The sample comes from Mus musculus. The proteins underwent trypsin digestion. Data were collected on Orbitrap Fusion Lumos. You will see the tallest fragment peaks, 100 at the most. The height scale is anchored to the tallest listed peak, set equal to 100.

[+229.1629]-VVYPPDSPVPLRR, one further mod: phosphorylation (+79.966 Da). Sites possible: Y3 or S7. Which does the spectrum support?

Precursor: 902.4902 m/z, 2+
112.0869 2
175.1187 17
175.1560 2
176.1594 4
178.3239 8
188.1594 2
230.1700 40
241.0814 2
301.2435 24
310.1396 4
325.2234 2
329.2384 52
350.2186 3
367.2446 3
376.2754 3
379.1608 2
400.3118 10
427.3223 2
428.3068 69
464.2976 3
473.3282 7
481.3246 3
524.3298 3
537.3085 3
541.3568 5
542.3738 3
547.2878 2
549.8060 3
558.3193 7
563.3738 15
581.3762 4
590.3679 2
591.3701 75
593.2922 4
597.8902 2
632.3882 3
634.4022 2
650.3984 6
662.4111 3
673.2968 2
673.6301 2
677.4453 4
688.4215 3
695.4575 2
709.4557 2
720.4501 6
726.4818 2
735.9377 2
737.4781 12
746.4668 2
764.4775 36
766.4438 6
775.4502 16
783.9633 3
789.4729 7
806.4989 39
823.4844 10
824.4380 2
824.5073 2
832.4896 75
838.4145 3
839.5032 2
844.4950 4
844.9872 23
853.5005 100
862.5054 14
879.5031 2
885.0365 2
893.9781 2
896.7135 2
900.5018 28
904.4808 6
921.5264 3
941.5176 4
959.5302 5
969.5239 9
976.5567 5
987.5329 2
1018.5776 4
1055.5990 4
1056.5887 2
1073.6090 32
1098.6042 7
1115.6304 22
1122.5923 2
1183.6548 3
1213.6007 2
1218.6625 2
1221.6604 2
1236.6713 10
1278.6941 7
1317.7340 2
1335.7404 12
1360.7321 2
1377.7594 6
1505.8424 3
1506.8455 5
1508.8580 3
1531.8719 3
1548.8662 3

S7 accounts for b3 at 591.3701, b6 at 900.5018 and y7 at 904.4808, which Y3 cannot do. The peptide is [+229.1629]-VVYPPDS[+79.9663]PVPLRR, with the modification on S7.

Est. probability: 0.99
Assigned peaks:
853.5005,parent-H3PO4^2
591.3701,b3
428.3068,b2
329.2384,b1
230.1700,cleaved tag
806.4989,y7-H3PO4
900.5018,b6
301.2435,a1
1115.6304,y10-H3PO4
175.1187,y1
563.3738,a3
737.4781,y6
400.3118,a2
969.5239,b7-H3PO4
558.3193,y10-H3PO4^2
1278.6941,y11-H3PO4
904.4808,y7
720.4501,y6-NH3
1377.7594,y12-H3PO4
766.4438,b12-H3PO4^2
541.3568,y4
1018.5776,y9-H3PO4
310.1396,int PPD
1531.8719,b12-H3PO4
688.4215,b4
524.3298,y4-NH3
367.2446,int PLR
921.5264,y8-H3PO4
893.9781,parent-NH3^2
1213.6007,y10
112.0869,immonium R-NH3